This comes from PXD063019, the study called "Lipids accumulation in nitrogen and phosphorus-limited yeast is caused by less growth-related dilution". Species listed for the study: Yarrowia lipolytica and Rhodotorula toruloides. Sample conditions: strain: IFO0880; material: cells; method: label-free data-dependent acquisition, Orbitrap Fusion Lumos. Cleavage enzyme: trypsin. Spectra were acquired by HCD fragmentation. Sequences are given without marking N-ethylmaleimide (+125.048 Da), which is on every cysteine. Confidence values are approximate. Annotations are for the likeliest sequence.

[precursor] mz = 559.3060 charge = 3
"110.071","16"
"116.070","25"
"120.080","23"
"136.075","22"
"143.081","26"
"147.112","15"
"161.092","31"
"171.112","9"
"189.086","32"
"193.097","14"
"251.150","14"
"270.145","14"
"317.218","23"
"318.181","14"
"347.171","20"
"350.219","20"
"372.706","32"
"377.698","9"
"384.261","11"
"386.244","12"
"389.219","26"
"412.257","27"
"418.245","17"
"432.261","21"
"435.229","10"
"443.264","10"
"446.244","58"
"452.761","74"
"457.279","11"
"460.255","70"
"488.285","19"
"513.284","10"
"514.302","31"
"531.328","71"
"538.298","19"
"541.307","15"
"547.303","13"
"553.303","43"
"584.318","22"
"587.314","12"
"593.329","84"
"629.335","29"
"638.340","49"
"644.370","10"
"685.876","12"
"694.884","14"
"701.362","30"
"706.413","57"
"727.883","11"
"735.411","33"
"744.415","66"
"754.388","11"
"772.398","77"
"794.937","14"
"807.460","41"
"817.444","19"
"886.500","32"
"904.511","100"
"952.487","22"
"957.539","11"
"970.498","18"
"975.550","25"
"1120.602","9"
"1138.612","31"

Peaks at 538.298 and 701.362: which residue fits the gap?
The gap is 163.064, which matches tyrosine (Y), residue mass 163.063.

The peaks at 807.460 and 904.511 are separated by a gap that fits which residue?
With a residue mass of 97.053, proline (P) matches the gap of 97.051.

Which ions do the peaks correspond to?
y1 = 147.112; y3 = 317.218; y5 = 593.329; y6 = 706.413; y7 = 807.460; y8 = 904.511; y8^2 = 452.761; y9 = 975.550; y10 = 1138.612; y11^2 = 638.340; y12^2 = 694.884; y13^2 = 744.415; y14^2 = 794.937; b2 = 189.086; b5 = 538.298; b6 = 701.362; b7 = 772.398; b8^2 = 435.229; b9 = 970.498; y8-H2O = 886.500; y9-H2O = 957.539; y10-H2O = 1120.602; y11-H2O^2 = 629.335; y12-H2O^2 = 685.876; y13-H2O^2 = 735.411; b3-H2O = 270.145; b7-H2O = 754.388; b7-H2O^2 = 377.698; b9-H2O = 952.487; a2 = 161.092; prec-H2O^3 = 553.303; int. GL = 171.112; int. LH = 251.150; int. VLH = 350.219; int. VLHY = 513.284; Imm-H = 110.071; Imm-F = 120.080; Imm-Y = 136.075

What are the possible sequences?
STVLHYAPTLFEGLK, probability 99%

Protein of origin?
branched-chain-amino-acid transaminase (Rt10032_c11g4600, A0A511KJN5, Rhodotorula toruloides), residues 215 to 229 (not unique: other genes encoding it, 3).